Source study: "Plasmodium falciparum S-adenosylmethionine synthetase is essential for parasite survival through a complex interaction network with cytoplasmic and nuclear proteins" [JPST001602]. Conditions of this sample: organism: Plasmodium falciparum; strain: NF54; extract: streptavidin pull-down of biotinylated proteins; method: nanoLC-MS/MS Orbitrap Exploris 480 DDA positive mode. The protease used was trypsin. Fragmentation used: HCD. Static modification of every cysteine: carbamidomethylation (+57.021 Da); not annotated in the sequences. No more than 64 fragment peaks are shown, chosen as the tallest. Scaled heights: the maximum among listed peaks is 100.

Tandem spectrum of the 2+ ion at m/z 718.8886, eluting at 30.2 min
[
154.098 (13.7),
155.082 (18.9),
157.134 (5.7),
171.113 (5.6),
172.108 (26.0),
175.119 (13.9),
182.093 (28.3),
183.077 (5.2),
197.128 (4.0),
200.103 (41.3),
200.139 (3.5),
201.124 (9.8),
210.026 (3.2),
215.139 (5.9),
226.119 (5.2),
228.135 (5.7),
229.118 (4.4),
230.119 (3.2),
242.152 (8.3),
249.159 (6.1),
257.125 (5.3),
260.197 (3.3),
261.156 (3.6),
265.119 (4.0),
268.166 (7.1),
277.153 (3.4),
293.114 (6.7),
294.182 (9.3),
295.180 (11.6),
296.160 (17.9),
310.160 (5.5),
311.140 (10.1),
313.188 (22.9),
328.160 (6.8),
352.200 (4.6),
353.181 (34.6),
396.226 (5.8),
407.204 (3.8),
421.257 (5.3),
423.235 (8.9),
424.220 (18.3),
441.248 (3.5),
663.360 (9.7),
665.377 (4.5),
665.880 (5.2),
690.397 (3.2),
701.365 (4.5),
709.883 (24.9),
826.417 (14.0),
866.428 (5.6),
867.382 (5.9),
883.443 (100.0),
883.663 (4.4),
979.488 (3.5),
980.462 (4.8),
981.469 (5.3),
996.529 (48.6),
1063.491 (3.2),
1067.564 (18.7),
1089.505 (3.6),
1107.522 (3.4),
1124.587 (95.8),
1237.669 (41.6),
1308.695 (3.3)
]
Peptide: QAIGAIGYNQFVR
Estimated probability: 0.99
Runners-up: none
Modifications: none | Formula: C65H101N19O18 | Monoisotopic mass: 1435.7572 Da | Error: +3.8 ppm | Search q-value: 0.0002
Labelled peaks:
ion	m/z
y7	883.443
y10	1124.587
y8	996.529
y11	1237.669
b2	200.103
b4-NH3	353.181
b2-H2O	182.093
a2	172.108
precursor-H2O(2+)	709.883
b3	313.188
y9	1067.564
b5-NH3	424.220
b3-NH3	296.160
y6	826.417
y1	175.119
b3-H2O	295.180
y5	663.360
b5-H2O	423.235
AIG internal	242.152
IG internal	171.113
y3	421.257
b2-NH3	183.077
b4-H2O	352.200
b5	441.248
y12	1308.695